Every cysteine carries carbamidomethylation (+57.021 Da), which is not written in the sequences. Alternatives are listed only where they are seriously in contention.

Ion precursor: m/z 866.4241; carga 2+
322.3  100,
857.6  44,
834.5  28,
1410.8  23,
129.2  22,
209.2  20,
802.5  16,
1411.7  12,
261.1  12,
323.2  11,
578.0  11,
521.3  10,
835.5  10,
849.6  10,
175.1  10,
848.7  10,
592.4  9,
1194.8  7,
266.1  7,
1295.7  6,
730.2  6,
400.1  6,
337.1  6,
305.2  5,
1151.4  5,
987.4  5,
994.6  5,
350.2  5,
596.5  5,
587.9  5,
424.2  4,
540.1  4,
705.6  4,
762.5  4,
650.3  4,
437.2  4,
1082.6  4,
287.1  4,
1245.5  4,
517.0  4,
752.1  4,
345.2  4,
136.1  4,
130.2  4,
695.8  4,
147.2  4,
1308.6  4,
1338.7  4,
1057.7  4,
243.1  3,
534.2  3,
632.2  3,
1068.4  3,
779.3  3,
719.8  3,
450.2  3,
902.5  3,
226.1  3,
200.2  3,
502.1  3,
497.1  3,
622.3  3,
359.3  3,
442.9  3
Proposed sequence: AHGAALAETTSREDFR (0.99)
Mods: none; Molecular formula: C72H114N24O26; Calculated monoisotopic mass: 1730.8336 Da; Explained intensity: 48%; Residues the ladder does not order: A1-H2, A5-L6, E8-E13
Peak identities:
322.3 y2
857.6 precursor-H2O++
1410.8 b14
209.2 b2
1411.7 b14 iso1
521.3 b6
175.1 y1
592.4 b7
266.1 b3
1295.7 b13
337.1 b4
305.2 y2-NH3
994.6 y8-NH3
762.5 y14++
437.2 y3

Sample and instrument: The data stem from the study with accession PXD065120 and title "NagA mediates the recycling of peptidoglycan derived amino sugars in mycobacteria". The sample derives from Mycolicibacterium smegmatis. Peptides were generated by digestion with trypsin. Instrument: Orbitrap Fusion. Fragments were measured at unit resolution, so match them within 0.5 m/z.